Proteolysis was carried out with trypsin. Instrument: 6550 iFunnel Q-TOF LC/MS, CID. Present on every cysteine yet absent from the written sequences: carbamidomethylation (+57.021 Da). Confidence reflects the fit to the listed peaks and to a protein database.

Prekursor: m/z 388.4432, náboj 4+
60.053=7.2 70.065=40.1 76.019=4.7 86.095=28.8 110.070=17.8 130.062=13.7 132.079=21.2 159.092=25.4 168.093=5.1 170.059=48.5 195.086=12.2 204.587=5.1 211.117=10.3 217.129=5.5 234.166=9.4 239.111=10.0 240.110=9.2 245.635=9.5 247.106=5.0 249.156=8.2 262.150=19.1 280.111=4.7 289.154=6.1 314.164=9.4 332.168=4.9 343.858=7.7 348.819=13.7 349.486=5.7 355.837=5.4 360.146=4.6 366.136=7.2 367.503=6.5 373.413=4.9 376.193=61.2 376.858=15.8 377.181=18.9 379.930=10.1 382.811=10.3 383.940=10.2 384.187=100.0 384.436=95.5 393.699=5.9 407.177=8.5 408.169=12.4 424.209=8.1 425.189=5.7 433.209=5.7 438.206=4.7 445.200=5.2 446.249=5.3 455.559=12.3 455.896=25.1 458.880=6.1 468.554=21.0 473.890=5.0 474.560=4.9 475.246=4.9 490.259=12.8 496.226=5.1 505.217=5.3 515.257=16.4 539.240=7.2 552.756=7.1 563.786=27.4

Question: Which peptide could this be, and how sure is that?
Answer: WTHPPFSAHLDSR, 99%

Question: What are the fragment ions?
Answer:
70.065 → Imm-P
86.095 → Imm-L/I
110.070 → Imm-H
159.092 → Imm-W
245.635 → y4++
262.150 → y2
314.164 → y5++
360.146 → y3-NH3
376.193 → y10+++
377.181 → y3
383.940 → precursor-H2O++++
384.187 → precursor-NH3++++
384.436 → precursor-NH3++++ iso1
407.177 → b3-H2O
425.189 → b3
455.559 → y12+++
490.259 → y4
515.257 → y9++
563.786 → y10++

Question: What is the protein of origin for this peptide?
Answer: Peptidase M20 dimerisation domain-containing protein (L484_002939, W9R3V0, Morus notabilis), residues 115 to 127.

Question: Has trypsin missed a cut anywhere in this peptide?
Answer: No site was missed.